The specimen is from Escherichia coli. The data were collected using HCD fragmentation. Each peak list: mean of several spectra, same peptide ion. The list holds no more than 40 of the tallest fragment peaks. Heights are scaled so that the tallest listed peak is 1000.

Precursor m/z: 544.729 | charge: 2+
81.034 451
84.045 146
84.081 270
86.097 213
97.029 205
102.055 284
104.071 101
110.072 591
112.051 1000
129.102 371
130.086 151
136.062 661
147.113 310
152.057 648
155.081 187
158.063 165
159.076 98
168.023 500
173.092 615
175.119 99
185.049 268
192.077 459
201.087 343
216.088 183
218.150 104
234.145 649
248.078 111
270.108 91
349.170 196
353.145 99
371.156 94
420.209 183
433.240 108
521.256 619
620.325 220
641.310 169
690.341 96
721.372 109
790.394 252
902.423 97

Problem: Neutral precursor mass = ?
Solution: 1087.443 Da; that is (m/z − 1.00728) times 2.

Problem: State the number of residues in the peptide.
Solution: 10 residues long.

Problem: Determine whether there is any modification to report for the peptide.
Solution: Yes, report phosphorylation on S3.

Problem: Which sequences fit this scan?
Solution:
* AES[+79.9663]TVTADSK (0.98)

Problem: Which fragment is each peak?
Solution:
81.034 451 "?"
84.045 146 "immonium E-H2O"
84.081 270 "immonium K-NH3"
86.097 213 "?"
97.029 205 "?"
102.055 284 "immonium E"
104.071 101 "?"
110.072 591 "?"
112.051 1000 "?"
129.102 371 "y1-H2O"
130.086 151 "y1-NH3"
136.062 661 "?"
147.113 310 "y1"
152.057 648 "?"
155.081 187 "?"
158.063 165 "?"
159.076 98 "?"
168.023 500 "?"
173.092 615 "a2"
175.119 99 "?"
185.049 268 "?"
192.077 459 "?"
201.087 343 "b2"
216.088 183 "?"
218.150 104 "?"
234.145 649 "y2"
248.078 111 "?"
270.108 91 "b3-H3PO4"
349.170 196 "y3"
353.145 99 "?"
371.156 94 "b4-H3PO4"
420.209 183 "y4"
433.240 108 "?"
521.256 619 "y5"
620.325 220 "y6"
641.310 169 "?"
690.341 96 "?"
721.372 109 "y7"
790.394 252 "y8-H3PO4"
902.423 97 "?"

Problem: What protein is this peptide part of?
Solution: Alpha-ketoglutarate permease (kgtP, P0AEX3), residues 2 to 11.

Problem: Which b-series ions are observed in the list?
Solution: b2.

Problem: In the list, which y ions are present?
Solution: y1, y2, y3, y4, y5, y6 and y7.